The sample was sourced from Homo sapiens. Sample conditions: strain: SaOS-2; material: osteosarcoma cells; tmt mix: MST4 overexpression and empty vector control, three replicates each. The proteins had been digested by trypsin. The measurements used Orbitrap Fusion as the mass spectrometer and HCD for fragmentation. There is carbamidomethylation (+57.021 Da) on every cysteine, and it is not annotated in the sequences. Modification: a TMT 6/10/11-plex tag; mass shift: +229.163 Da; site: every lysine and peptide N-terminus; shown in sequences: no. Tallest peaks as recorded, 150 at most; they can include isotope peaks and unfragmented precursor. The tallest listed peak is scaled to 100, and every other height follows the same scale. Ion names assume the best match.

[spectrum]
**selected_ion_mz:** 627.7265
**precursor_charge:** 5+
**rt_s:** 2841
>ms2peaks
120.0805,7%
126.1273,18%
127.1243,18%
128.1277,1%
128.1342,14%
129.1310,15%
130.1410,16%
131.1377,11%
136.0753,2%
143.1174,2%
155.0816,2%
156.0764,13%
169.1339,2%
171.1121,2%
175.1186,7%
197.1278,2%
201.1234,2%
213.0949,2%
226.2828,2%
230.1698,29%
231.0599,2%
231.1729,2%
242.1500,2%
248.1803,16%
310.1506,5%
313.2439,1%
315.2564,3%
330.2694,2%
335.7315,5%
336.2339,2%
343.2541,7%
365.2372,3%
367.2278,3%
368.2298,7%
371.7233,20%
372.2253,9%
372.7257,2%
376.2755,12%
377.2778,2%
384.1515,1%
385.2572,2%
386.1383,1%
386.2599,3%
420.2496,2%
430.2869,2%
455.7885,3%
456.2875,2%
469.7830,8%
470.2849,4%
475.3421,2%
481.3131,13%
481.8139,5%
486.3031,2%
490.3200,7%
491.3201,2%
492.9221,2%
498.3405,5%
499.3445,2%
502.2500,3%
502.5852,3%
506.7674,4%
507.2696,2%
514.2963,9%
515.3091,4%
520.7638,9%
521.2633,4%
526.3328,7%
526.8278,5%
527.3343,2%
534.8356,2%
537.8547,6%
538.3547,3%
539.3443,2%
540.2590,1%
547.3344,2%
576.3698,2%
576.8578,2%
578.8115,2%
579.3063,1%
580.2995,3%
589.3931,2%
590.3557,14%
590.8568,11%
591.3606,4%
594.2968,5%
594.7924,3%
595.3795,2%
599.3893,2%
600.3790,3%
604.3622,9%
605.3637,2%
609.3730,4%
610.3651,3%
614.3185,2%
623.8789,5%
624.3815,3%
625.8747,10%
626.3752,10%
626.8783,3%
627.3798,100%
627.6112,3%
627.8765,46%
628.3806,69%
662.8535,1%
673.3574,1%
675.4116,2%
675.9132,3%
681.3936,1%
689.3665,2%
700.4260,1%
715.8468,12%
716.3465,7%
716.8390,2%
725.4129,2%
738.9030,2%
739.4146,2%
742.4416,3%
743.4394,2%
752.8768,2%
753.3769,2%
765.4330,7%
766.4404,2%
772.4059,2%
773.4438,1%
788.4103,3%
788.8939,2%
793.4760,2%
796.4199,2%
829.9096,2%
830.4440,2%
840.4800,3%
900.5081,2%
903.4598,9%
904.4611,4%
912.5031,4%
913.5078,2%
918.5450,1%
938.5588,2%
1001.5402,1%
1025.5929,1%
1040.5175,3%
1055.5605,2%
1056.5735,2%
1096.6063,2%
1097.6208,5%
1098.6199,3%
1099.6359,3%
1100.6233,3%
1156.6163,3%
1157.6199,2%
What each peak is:
y1 +K: 376.2755
y2 +N: 490.3200
y3 +G: 547.3344
y4 +G: 604.3622
y5++ +K: 481.3131
y6++ +L: 537.8547
y8++ +GD: 623.8789
y9++ +D: 681.3936
y10++ +D: 738.9030
y11++ +D: 796.4199
b4: 689.3665
b6 +VD: 903.4598
b7 +H: 1040.5175
b7++: 520.7638
b8++ +F: 594.2968
b10++ +WG: 715.8468
b12++ +LD: 829.9096
F immonium: 120.0805
cleaved tag: 230.1698
reporter ion: 126.1273
reporter ion: 127.1243
reporter ion: 128.1277
reporter ion: 128.1342
reporter ion: 129.1310
reporter ion: 130.1410
reporter ion: 131.1377
cleaved tag isotope: 231.1729
y1 isotope: 377.2778
y5++ isotope: 481.8139
y2 isotope: 491.3201
b7++ isotope: 521.2633
y6++ isotope: 538.3547
y4 isotope: 605.3637
y8++ isotope: 624.3815
b10++ isotope: 716.3465
b6 isotope: 904.4611
Candidates:
* EQTTVDHFWGLDDDGDLKGGNK (99%)
Mass error: +1.2 ppm; Share of listed intensity explained: 31%; Protein match: SUN domain-containing protein 1 (SUN1, O94901); Position in protein: 142-163; Protein's organism: Homo sapiens